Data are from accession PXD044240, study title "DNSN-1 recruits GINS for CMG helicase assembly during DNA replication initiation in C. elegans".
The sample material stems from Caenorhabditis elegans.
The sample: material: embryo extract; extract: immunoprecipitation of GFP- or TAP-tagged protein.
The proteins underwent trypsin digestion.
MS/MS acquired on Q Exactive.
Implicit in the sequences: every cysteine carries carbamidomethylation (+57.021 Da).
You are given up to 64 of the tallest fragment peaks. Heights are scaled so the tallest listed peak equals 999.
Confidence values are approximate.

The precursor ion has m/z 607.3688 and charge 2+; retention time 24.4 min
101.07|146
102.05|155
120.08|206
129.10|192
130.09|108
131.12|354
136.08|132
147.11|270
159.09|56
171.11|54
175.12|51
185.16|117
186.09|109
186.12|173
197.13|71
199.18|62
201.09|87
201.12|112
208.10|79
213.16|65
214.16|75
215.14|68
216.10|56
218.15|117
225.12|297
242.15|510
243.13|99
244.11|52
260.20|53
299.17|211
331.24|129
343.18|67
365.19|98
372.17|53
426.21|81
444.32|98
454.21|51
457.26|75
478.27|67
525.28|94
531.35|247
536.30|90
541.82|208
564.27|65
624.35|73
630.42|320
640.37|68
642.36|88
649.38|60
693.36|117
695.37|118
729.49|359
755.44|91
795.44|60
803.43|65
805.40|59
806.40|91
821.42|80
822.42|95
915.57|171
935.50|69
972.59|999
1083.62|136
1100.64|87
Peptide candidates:
1. IQGWVVSLLAK (0.99)
Calculated monoisotopic mass: 1212.7230 Da | Error: +0.0 ppm | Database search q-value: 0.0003 | Precursor neutral mass: 1212.723 Da
Fragment assignments:
101.07|146 (immonium Q)
102.05|155 (unknown)
120.08|206 (unknown)
129.10|192 (y1-H2O)
130.09|108 (y1-NH3)
131.12|354 (unknown)
136.08|132 (unknown)
147.11|270 (y1)
159.09|56 (immonium W)
171.11|54 (unknown)
175.12|51 (unknown)
185.16|117 (unknown)
186.09|109 (QG internal)
186.12|173 (unknown)
197.13|71 (unknown)
199.18|62 (unknown)
201.09|87 (unknown)
201.12|112 (y2-NH3)
208.10|79 (unknown)
213.16|65 (unknown)
214.16|75 (a2)
215.14|68 (unknown)
216.10|56 (unknown)
218.15|117 (y2)
225.12|297 (b2-NH3)
242.15|510 (b2)
243.13|99 (unknown)
244.11|52 (GW internal)
260.20|53 (unknown)
299.17|211 (b3)
331.24|129 (y3)
343.18|67 (GWV internal)
365.19|98 (unknown)
372.17|53 (unknown)
426.21|81 (unknown)
444.32|98 (y4)
454.21|51 (unknown)
457.26|75 (unknown)
478.27|67 (unknown)
525.28|94 (unknown)
531.35|247 (y5)
536.30|90 (unknown)
541.82|208 (y10-H2O^2)
564.27|65 (unknown)
624.35|73 (unknown)
630.42|320 (y6)
640.37|68 (unknown)
642.36|88 (unknown)
649.38|60 (unknown)
693.36|117 (unknown)
695.37|118 (unknown)
729.49|359 (y7)
755.44|91 (unknown)
795.44|60 (unknown)
803.43|65 (unknown)
805.40|59 (unknown)
806.40|91 (unknown)
821.42|80 (unknown)
822.42|95 (unknown)
915.57|171 (y8)
935.50|69 (unknown)
972.59|999 (y9)
1083.62|136 (y10-NH3)
1100.64|87 (y10)
Looks chimeric with: VLQGLEIELQSQLSMK [z=3] - 213.16 (b2) | 365.19 (y3) | 478.27 (y4) | 640.37 (b6) | 693.36 (y6) | 821.42 (y7)